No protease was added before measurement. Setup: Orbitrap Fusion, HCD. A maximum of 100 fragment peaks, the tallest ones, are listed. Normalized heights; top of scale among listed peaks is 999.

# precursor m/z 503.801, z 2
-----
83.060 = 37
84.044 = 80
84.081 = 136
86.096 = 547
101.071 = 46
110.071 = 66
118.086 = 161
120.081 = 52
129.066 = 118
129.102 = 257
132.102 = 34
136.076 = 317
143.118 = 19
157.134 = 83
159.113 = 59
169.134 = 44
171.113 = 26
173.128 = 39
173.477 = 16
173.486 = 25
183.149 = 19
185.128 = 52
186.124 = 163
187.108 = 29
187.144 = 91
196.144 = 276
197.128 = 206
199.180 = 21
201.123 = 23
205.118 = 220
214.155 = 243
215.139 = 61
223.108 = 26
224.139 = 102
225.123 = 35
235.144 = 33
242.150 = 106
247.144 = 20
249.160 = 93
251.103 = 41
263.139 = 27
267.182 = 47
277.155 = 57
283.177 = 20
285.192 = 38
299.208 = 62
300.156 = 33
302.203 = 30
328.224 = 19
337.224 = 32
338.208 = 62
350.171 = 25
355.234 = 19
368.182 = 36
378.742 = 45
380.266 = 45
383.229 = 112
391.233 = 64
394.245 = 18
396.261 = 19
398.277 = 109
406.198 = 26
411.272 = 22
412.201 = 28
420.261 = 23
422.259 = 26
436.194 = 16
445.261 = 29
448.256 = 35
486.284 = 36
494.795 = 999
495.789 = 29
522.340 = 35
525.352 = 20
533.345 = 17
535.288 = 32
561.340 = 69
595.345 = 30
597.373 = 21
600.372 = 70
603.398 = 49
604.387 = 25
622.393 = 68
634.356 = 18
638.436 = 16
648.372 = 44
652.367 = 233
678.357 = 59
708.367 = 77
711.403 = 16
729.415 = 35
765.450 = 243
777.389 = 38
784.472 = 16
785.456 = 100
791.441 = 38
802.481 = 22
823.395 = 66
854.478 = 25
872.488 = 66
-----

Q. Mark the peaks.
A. 494.795 = p-H2O++ | 86.096 = immonium L/I | 136.076 = immonium Y | 214.155 = a2 | 765.450 = y7 | 652.367 = y6 | 205.118 = y2 | 186.124 = internal GK | 118.086 = y1 | 84.081 = immonium K-NH3 | 383.229 = y7++ | 398.277 = internal LGKV | 242.150 = b2 | 224.139 = b2-H2O | 785.456 = b7-NH3 | 84.044 = immonium Q-NH3 | 622.393 = b6-NH3 | 872.488 = b8-NH3 | 391.233 = internal KVY | 299.208 = internal LGK | 338.208 = b3-NH3 | 101.071 = a1 | 251.103 = internal YS | 285.192 = internal GKV | 368.182 = y3 | 522.340 = b5-H2O | 225.123 = b2-NH3 | 448.256 = internal GKVY | 235.144 = internal VY-CO | 337.224 = b3-H2O | 595.345 = y5 | 445.261 = b8++ | 187.108 = y2-H2O | 263.139 = internal VY | 223.108 = internal YS-CO | 171.113 = internal LG | 350.171 = y3-H2O | 802.481 = b7 | 355.234 = b3 | 143.118 = internal LG-CO | 394.245 = b4-H2O | 634.356 = y6-H2O | 784.472 = b7-H2O

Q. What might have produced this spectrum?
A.
1) QILGKVYSV (confidence 99%)

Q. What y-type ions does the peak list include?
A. y1, y2, y3, y5, y6 and y7.

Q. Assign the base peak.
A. The peak at m/z 494.795 belongs to p-H2O++, i.e. the whole peptide after loss of water.